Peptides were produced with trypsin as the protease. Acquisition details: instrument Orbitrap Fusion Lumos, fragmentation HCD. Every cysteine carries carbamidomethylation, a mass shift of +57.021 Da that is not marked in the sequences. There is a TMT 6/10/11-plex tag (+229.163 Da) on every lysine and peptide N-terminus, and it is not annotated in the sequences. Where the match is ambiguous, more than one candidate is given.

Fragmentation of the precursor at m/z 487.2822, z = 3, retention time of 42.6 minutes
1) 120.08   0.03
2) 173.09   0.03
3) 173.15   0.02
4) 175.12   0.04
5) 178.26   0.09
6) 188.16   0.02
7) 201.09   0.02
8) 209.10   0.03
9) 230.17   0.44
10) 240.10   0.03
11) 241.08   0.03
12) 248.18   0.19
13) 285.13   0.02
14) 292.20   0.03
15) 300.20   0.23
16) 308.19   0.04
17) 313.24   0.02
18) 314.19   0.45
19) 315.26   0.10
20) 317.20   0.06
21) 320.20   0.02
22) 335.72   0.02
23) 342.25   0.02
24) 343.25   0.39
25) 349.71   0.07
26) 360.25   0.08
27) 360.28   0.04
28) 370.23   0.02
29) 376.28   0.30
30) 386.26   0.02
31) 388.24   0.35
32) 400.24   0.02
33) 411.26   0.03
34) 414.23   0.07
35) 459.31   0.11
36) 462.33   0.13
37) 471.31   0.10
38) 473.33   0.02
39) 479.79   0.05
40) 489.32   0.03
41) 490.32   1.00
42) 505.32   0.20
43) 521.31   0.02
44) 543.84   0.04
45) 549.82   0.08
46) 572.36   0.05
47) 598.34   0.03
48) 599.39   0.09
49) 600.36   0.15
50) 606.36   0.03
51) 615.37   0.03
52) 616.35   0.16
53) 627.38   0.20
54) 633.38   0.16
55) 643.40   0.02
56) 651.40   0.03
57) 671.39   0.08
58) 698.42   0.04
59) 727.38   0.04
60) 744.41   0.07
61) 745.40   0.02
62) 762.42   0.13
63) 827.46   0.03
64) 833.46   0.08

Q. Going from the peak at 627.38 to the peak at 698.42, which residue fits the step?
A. The step is 71.04; alanine (A) has residue mass 71.04 and matches it.

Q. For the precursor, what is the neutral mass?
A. The m/z less the proton mass (1.00728), all multiplied by 3, is 1458.825 Da.

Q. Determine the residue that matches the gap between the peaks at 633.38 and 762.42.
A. The separation is 129.04, consistent with glutamate (E) at residue mass 129.04.

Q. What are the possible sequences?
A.
1) LFHAEQEK, probability 0.99

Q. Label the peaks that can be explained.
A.
490.32	b2
314.19	b3^2+
230.17	tag ion
343.25	b1
376.28	y1
505.32	y2
627.38	b3
616.35	y3-NH3
633.38	y3
462.33	a2
762.42	y4
315.26	a1
599.39	a3
833.46	y5
349.71	b4^2+
414.23	b5^2+
744.41	y4-H2O
698.42	b4
308.19	y3-H2O^2+
173.09	internal AE-CO
120.08	immonium F
827.46	b5
209.10	internal HA
615.37	y3-H2O
201.09	internal AE
285.13	internal FH
745.40	y4-NH3

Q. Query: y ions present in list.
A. y1, y2, y3, y4 and y5.